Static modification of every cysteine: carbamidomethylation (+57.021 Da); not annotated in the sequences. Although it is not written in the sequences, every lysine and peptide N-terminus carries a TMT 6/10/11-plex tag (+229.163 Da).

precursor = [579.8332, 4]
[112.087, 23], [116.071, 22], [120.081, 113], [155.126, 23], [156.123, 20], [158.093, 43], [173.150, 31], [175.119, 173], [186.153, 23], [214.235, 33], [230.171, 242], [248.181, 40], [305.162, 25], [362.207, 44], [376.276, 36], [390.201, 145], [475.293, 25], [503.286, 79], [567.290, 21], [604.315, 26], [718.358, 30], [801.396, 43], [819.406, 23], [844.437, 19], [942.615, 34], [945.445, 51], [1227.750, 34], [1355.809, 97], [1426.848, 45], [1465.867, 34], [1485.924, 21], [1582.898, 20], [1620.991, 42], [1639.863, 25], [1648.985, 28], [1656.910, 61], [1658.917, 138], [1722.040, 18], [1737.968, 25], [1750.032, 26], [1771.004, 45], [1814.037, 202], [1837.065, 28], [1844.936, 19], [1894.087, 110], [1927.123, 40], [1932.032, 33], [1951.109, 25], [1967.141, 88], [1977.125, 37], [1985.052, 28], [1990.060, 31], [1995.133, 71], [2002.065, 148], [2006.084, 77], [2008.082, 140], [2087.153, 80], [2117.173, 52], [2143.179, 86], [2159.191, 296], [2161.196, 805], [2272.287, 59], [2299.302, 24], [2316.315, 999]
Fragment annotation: 175.119 (y1), 567.290 (y5), 945.445 (y9), 1814.037 (y13), 1927.123 (y14), 390.201 (b1), 503.286 (b2), 1485.924 (b8), 1648.985 (b9), 1750.032 (b10), 1837.065 (b11), 1894.087 (b12), 1995.133 (b13), 158.093 (y1-NH3), 305.162 (y2-NH3), 1977.125 (b13-H2O), 362.207 (a1), 475.293 (a2), 1620.991 (a9), 1722.040 (a10), 1967.141 (a13), 2316.315 (p), 112.087 (imm. R-NH3), 120.081 (imm. F), 230.171 (whole tag)
Candidate: CLPGKKGGYTSGTFR
ID confidence: 99%
PTMs: only the fixed ones
Precursor error: +0.4 ppm
Intensity explained: 49%
Bonds covered: 10 of 14
Taxon: Homo sapiens
Measured neutral mass: 2315.304 Da
Order not shown by the fragments: P3-K6

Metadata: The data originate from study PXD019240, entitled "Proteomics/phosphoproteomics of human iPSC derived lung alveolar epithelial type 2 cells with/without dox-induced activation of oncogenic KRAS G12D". The sample comes from Homo sapiens. Sample details: strain: iPSC line with NKX2-1 GFP and SFTPC tdTomato reporters; material: iPSC-derived alveolar epithelial type 2 cells; genotype: doxycycline-inducible KRAS G12D in AAVS1; extract: whole proteome; tmt mix: doxycycline vs vehicle. Protease: trypsin. The mass spectrometer used for acquisition was Q Exactive HF-X. Charge deconvolution was applied to those fragments whose charge was readable.